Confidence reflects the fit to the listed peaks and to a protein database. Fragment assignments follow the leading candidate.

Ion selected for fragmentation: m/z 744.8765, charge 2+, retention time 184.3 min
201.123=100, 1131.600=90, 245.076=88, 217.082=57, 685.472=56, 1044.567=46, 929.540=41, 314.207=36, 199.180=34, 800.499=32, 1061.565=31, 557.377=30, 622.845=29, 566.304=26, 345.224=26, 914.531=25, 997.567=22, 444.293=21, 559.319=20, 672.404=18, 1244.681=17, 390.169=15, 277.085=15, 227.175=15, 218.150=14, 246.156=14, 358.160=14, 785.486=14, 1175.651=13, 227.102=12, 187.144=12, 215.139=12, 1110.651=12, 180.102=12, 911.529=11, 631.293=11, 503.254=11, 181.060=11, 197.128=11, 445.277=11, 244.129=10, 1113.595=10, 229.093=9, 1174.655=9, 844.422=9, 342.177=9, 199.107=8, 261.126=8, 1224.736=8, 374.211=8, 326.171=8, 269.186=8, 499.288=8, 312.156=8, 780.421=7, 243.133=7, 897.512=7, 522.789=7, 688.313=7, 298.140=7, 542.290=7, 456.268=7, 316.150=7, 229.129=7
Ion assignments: 201.123 int. LS, 215.139 int. EL-CO, 217.082 a2, 229.129 y2-NH3, 243.133 int. EL, 244.129 int. DK, 245.076 b2, 246.156 y2, 298.140 int. LSD-H2O, 316.150 int. LSD, 345.224 y3, 358.160 b3, 444.293 y4, 456.268 y8-H2O^2, 522.789 y9^2, 557.377 y5, 566.304 y10^2, 622.845 y11^2, 685.472 y6, 800.499 y7, 911.529 y8-H2O, 929.540 y8, 1044.567 y9, 1113.595 y10-H2O, 1131.600 y10, 1244.681 y11
Proposed sequence: DELSDEDKLVVAR
Assignment confidence: 90%
Modifications: none
Theoretical neutral mass: 1487.7468 Da
Error: -5.6 ppm
Bond coverage: 10 of 12
Protein match: ATP synthase subunit beta 2 (atpD2, Q8KAC9)
Position in protein: 383-395
Cleavage: one end was not made by the enzyme

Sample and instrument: Species: Chlorobaculum tepidum TLS. Sample conditions: material: whole cell lysate; time: 20 hours post incubation. Digestion of the proteins employed trypsin. Precursor fragmentation: HCD.